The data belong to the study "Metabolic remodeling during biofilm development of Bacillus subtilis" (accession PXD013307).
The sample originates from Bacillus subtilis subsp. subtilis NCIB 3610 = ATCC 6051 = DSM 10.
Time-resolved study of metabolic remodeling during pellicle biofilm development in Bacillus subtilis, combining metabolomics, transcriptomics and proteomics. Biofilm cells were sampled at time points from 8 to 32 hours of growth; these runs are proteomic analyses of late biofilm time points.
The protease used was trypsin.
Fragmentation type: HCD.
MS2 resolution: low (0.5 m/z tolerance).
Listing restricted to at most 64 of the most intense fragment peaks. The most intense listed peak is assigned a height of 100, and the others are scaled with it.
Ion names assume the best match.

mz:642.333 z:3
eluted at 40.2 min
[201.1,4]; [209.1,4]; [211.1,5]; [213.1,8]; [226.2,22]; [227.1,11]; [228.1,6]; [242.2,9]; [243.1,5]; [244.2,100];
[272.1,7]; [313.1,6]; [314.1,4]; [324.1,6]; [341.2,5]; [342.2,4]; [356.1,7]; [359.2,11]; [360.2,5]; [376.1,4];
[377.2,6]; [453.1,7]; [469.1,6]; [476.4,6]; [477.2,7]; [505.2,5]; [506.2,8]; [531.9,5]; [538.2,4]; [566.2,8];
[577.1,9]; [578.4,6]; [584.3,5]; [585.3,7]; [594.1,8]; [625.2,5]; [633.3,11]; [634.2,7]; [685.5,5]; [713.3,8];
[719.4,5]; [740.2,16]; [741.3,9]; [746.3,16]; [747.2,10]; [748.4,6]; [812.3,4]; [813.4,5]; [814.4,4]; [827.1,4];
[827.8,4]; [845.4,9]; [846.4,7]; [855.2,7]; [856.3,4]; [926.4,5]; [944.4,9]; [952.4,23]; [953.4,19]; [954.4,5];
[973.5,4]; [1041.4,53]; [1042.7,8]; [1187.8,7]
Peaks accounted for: 209.1: b2-NH3; 226.2: b2; 359.2: y3-H2O; 377.2: y3; 453.1: b4-NH3; 506.2: y4; 577.1: y5; 633.3: b5; 740.2: y6; 741.3: y6 isotope; 746.3: b6; 845.4: b7; 855.2: y7; 856.3: y7 isotope; 952.4: y8; 973.5: b8
Matches: {"KPLMYIVQPDYAETTR": "99%"}
Monoisotopic mass: 1923.9764 Da
Intensity explained: 27%
Cleavages seen: 10 of 15
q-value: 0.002
Measured neutral mass: 1923.977 Da